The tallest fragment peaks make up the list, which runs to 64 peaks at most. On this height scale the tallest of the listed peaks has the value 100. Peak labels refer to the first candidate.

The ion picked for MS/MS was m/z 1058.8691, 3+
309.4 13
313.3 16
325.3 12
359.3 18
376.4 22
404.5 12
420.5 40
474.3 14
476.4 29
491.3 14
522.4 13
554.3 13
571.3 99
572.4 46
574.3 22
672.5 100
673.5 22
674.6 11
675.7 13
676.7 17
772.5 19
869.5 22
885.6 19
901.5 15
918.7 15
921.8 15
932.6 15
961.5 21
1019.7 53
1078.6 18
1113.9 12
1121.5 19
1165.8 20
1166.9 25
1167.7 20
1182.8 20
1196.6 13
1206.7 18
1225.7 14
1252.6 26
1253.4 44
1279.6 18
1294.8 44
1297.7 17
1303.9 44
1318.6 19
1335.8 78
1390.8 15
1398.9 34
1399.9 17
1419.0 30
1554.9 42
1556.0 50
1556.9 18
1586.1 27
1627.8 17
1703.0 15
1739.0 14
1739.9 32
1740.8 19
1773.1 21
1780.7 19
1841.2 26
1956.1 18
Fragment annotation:
359.3  y3
420.5  b1
571.3  y5
572.4  y5 13C
672.5  y6
673.5  y6 13C
918.7  y8
1019.7  b7
1078.6  y9 or y20^2
1165.8  y10
1182.8  b8
1252.6  b21^2
1297.7  b9
1335.8  y12
1398.9  b10
1399.9  b10 13C
1554.9  b12
1556.0  b12 13C
1703.0  y16-NH3
1739.0  b14
ID: (itraq8)-DLSSPSQYDTGVALTGLSC(cam)FVTPDLAR
Chance of being right: 99%
Mods: an iTRAQ 8-plex tag on the N-terminus and carbamidomethylation on C19
Chemical formula: C131[13C]7H220N35[15N]O47S
Bond coverage: 13 of 26
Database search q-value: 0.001
Order taken from the database: L2-Q7, G11-V12, A13-L14, G16-L17, S18-C19, F20-V21, P23-D24, L25-R27

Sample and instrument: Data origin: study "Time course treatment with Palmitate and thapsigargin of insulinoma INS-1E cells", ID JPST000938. The sample was taken from Rattus rattus. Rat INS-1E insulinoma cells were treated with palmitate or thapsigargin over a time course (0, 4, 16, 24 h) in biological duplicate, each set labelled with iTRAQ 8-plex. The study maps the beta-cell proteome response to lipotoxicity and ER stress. Experimental condition: material: INS-1E insulinoma cells; strain: INS-1E. Digest: trypsin. Spectra were recorded on LTQ Orbitrap Velos using CID fragmentation. The fragment scans are low resolution (about ±0.5 m/z).